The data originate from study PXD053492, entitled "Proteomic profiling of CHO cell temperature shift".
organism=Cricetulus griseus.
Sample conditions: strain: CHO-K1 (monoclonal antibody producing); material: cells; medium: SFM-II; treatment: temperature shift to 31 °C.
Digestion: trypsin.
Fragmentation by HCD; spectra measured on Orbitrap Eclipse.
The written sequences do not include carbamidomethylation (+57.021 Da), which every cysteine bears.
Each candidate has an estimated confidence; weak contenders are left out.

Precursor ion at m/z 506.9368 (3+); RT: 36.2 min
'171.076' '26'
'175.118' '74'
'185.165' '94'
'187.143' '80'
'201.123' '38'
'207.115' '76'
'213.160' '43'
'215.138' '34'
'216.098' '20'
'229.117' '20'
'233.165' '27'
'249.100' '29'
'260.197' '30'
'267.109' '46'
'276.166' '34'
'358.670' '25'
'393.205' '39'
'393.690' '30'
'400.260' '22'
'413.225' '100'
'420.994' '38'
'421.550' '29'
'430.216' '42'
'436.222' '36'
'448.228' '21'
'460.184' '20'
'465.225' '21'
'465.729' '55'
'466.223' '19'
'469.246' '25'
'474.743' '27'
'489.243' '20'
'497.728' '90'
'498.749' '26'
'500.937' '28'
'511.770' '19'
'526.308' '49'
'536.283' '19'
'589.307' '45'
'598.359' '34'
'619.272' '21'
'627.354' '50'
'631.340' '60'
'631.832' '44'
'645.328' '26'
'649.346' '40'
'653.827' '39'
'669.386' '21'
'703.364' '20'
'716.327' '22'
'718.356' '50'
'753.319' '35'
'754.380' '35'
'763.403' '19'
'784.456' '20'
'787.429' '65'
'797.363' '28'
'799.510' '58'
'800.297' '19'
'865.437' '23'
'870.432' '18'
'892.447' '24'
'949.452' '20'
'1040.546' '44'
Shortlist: {"LVEHGLNETIHTR": "very strong"}
Precursor error: -4.3 ppm | Matched intensity: 38% | Cleavages seen: 12 of 12 | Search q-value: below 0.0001 | Neutral mass: 1517.789 Da | Residues the ladder does not order: none
Fragment ions: 175.12 [y(1)], 185.17 [a(2)], 207.12 [y(3)(2+)], 213.16 [b(2)], 276.17 [y(2)], 393.21 [y(10)(3+)], 413.23 [y(3)], 436.22 [y(11)(3+)], 469.25 [y(12)(3+)], 500.94 [precursor-H2O(3+)], 511.77 [y(9)-H2O(2+)], 526.31 [y(4)], 536.28 [b(5)], 589.31 [y(10)(2+)], 627.35 [y(5)], 653.83 [y(11)(2+)], 703.36 [y(12)(2+)], 763.40 [b(7)], 870.43 [y(7)], 892.45 [b(8)], 1040.55 [y(9)]